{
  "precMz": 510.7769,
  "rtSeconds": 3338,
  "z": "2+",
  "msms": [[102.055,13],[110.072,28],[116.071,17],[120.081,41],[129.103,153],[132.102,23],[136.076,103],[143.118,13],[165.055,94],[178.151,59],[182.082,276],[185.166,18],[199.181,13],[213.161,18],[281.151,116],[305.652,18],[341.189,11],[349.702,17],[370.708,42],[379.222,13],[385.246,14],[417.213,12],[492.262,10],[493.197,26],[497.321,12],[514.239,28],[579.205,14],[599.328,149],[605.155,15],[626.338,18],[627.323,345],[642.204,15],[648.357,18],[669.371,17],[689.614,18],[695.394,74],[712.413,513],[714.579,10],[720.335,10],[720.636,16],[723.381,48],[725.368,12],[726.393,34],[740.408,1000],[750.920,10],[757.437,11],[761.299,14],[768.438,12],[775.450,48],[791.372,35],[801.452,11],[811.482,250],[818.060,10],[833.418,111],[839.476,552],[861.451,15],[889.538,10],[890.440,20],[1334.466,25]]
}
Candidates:
  GADRNLLVY: fairly confident
Modifications: none; Formula: C45H73N13O14; Calculated monoisotopic mass: 1019.5400 Da; Error: -0.7 ppm; Cleavages seen: 4 of 8; Protein: Zinc finger protein 430 (ZNF430, Q9H8G1); Protein positions: 19-27; Measured neutral mass: 1019.539 Da
Assignments: 182.082 is y1 | 281.151 is y2 | 514.239 is b5 | 627.323 is b6 | 740.408 is b7 | 370.708 is b7²⁺ | 839.476 is b8 | 305.652 is b6-NH3²⁺ | 723.381 is b7-NH3 | 599.328 is a6 | 712.413 is a7 | 811.482 is a8 | 185.166 is int LV-CO | 213.161 is int LV | 497.321 is int RNLL | 136.076 is immonium Y

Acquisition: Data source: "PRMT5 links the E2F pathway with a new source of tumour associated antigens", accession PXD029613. Sample origin: Homo sapiens. Sample conditions: strain: HCT116; material: colon cancer cells. Undigested sample; no protease applied. Which instrument? Orbitrap Fusion Lumos.